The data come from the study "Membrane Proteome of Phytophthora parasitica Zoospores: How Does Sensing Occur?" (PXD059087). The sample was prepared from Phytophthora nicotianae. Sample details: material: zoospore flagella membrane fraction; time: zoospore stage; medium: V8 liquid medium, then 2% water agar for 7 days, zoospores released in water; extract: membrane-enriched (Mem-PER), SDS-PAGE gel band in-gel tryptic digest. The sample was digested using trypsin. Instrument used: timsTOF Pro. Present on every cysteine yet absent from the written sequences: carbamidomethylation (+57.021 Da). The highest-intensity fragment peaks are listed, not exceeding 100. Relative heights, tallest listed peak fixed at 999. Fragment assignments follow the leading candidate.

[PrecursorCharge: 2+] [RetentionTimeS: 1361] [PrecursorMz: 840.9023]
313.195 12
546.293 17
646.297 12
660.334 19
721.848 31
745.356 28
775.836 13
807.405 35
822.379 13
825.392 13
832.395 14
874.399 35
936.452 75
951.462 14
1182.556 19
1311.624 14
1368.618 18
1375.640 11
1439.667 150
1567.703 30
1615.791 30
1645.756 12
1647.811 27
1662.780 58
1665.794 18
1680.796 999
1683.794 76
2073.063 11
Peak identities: y5+ at 546.293, y6+ +N at 660.334, y7+ +F at 807.405, y8+ +E at 936.452, y10+ +M(+15.99)V at 1182.556, y12+ +GE at 1368.618, y13+ +A at 1439.667, y14+ +Q at 1567.703, b3+ +IQA at 313.195, b6+ +GEM(+15.99) at 646.297, b7+ +V at 745.356, b8+ +E at 874.399, y14-NH3++ at 775.836, precursor-NH3++ at 832.395, precursor+ at 1680.796
ID: IQAGEM(+15.99)VEFNN(+0.98)GNIK
Chance of being right: 0.80
Runners-up: IQAGEM(+15.99)VEFNNGN(+0.98)IK (prob. 0.15)
Too few site-determining ions to place the modification firmly.